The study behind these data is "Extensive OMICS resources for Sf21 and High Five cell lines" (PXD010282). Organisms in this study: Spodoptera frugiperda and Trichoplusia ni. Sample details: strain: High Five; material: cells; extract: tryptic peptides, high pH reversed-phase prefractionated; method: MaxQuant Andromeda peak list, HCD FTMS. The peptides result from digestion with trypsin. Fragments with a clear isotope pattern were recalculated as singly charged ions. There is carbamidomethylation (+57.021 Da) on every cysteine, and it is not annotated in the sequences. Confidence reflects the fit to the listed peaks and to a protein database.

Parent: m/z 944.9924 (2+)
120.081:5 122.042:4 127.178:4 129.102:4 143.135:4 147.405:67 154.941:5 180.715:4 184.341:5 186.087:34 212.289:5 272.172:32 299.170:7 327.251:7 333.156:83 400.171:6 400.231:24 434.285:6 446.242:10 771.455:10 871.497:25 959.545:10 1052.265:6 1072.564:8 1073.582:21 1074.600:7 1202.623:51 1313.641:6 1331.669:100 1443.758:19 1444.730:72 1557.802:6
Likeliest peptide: ANFILEENSTGTIVQPR
ID confidence: probable, 90%
Modifications: none; Theoretical neutral mass: 1887.9690 Da; Mass error: +0.6 ppm; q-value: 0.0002; Source protein: Disks large homolog 5 (LOC113497825, A0A7E5VZ57); Position in protein: 862-878; Protein's organism: Trichoplusia ni; Precursor neutral mass: 1887.970 Da; Residues the ladder does not order: A1-N2, L5-E7, N8-S9, T10-V14, P16-R17
Fragment annotation:
120.081 5 imm F
122.042 4 ?
127.178 4 ?
129.102 4 ?
143.135 4 ?
147.405 67 ?
154.941 5 ?
180.715 4 ?
184.341 5 ?
186.087 34 b2
212.289 5 ?
272.172 32 y2
299.170 7 ?
327.251 7 ?
333.156 83 b3
400.171 6 ?
400.231 24 y3
434.285 6 ?
446.242 10 b4
771.455 10 ?
871.497 25 y8
959.545 10 ?
1052.265 6 ?
1072.564 8 y10
1073.582 21 ?
1074.600 7 ?
1202.623 51 ?
1313.641 6 y12-NH3
1331.669 100 ?
1443.758 19 y13
1444.730 72 ?
1557.802 6 ?